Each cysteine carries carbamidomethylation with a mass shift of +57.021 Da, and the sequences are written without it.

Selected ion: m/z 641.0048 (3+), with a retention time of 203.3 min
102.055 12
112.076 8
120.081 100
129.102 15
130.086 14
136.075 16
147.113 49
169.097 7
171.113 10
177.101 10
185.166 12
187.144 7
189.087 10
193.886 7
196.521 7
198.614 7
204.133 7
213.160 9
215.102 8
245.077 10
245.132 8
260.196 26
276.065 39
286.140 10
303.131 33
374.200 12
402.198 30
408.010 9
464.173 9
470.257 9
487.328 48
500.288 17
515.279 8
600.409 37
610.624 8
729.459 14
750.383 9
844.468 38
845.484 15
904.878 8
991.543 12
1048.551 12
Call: STNVIVDSGGFDELGGLLK
ID confidence: high
Also possible: nothing close
Modifications: none | Monoisotopic mass: 1919.9840 Da | Matched intensity: 70% | Cleavages seen: 13 of 18 | Source protein: Phosphatidylinositol-binding clathrin assembly protein (PICALM, Q13492) | Precursor neutral mass: 1919.993 Da | Residues whose order the peaks leave open: S1-T2, V6-G9
Fragment assignments:
102.055 12 immonium E
112.076 8 unassigned
120.081 100 immonium F
129.102 15 y1-H2O
130.086 14 y1-NH3
136.075 16 unassigned
147.113 49 y1
169.097 7 unassigned
171.113 10 internal LG
177.101 10 unassigned
185.166 12 internal VI-CO
187.144 7 y3++
189.087 10 b2
193.886 7 unassigned
196.521 7 unassigned
198.614 7 unassigned
204.133 7 unassigned
213.160 9 internal VI
215.102 8 internal VD
245.077 10 internal DE
245.132 8 unassigned
260.196 26 y2
276.065 39 unassigned
286.140 10 unassigned
303.131 33 b3
374.200 12 unassigned
402.198 30 b4
408.010 9 unassigned
464.173 9 unassigned
470.257 9 unassigned
487.328 48 y5
500.288 17 unassigned
515.279 8 b5
600.409 37 y6
610.624 8 unassigned
729.459 14 y7
750.383 9 unassigned
844.468 38 y8
845.484 15 unassigned
904.878 8 unassigned
991.543 12 y9
1048.551 12 y10

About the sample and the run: Taxonomy: Homo sapiens. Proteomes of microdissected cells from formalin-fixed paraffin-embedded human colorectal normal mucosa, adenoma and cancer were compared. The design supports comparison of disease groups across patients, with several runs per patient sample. The sample was digested using trypsin. Note that fragmentation was by HCD.